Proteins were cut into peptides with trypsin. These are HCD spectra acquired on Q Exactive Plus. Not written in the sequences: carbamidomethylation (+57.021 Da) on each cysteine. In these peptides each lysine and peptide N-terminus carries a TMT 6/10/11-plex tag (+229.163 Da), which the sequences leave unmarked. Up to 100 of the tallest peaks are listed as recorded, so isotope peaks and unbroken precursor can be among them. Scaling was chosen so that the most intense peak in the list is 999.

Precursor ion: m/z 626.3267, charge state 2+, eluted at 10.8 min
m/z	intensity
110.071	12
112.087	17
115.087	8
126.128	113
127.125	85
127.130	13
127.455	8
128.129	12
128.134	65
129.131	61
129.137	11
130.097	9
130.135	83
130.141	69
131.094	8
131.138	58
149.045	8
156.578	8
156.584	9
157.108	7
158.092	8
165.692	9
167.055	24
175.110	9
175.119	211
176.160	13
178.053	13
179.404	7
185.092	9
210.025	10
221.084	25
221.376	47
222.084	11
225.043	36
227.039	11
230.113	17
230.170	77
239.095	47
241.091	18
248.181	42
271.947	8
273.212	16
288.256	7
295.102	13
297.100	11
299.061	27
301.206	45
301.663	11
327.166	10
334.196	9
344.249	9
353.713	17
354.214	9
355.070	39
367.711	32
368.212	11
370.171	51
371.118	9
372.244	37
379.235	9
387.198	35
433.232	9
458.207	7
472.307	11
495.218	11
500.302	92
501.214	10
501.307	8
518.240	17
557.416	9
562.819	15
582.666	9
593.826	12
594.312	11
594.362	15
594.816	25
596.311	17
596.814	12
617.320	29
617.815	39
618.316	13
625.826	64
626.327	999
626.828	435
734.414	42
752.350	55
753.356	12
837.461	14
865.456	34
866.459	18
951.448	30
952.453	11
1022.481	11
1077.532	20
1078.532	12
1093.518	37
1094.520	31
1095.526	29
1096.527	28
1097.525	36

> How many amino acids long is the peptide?
The peptide has 9 residues.

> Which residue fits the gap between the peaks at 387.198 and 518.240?
With a residue mass of 131.040, methionine (M) matches the gap of 131.042.

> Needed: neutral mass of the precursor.
From (m/z − 1.00728) × 2 we get 1250.639 Da.

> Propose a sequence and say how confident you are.
  AAQPHMPDR, probability 98%

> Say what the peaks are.
110.07 → H immonium
112.09 → R-NH3 immonium
126.13 → reporter ion
127.13 → reporter ion
127.13 → reporter ion
128.13 → reporter ion
128.13 → reporter ion
129.13 → reporter ion
129.14 → reporter ion
130.14 → reporter ion
130.14 → reporter ion
131.14 → reporter ion
157.11 → y1-H2O
158.09 → y1-NH3
175.12 → y1
230.17 → intact tag
273.21 → a1
301.21 → b1
344.25 → a2
367.71 → b5++
368.21 → b5++ isotope
370.17 → y3-NH3
372.24 → b2
387.20 → y3
433.23 → b6++
472.31 → a3
500.30 → b3
501.21 → y4-NH3
501.31 → b3 isotope
518.24 → y4
617.32 → precursor-H2O++
617.82 → precursor-NH3++
618.32 → precursor-NH3++ isotope
626.33 → precursor++
626.83 → precursor++ isotope
734.41 → b5
752.35 → y6
753.36 → y6 isotope
837.46 → a6
865.46 → b6
866.46 → b6 isotope
951.45 → y8
952.45 → y8 isotope
1077.53 → b8
1078.53 → b8 isotope